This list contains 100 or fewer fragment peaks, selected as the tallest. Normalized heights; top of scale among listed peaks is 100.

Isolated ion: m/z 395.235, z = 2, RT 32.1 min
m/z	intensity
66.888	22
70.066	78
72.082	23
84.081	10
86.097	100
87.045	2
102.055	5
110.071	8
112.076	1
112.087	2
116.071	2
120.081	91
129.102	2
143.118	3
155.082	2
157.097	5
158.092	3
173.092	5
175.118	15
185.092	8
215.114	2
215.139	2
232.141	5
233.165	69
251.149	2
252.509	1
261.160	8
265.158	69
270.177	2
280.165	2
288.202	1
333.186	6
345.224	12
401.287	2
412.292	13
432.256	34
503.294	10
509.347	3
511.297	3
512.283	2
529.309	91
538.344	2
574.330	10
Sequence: FLPSIGR [99%]
Mods: none | Molecular formula: C37H60N10O9 | Share of listed intensity explained: 81% | Bond coverage: 5 of 6 | From protein: propionyl-CoA carboxylase (CCNA_02261, A0A0H3CA85) | Protein's organism: Caulobacter vibrioides | Measured neutral mass: 788.455 Da
Matched peaks: 70.066 P immonium | 86.097 L/I immonium | 112.087 R-NH3 immonium | 120.081 F immonium | 157.097 int. PS-CO | 158.092 y1-NH3 | 175.118 y1 | 185.092 int. PS | 215.114 y2-NH3 | 232.141 y2 | 233.165 a2 | 261.160 b2 | 265.158 y5(2+) | 345.224 y3 | 432.256 y4 | 511.297 y5-H2O | 512.283 y5-NH3 | 529.309 y5
Another precursor seems to contribute: KAVLPVAGLGTR [z=3] - 333.186 y3 | 412.292 b4 | 503.294 y5 | 509.347 b5 | 574.330 y6

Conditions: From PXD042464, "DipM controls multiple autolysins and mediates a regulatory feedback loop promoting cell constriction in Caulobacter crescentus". The biological material was derived from Caulobacter vibrioides. Recorded for this sample: strain: NA1000 derivative; material: cells; extract: anti-FLAG co-immunoprecipitation after formaldehyde crosslinking. Cleaved with trypsin. Recorded with HCD fragmentation (instrument: Q Exactive Plus).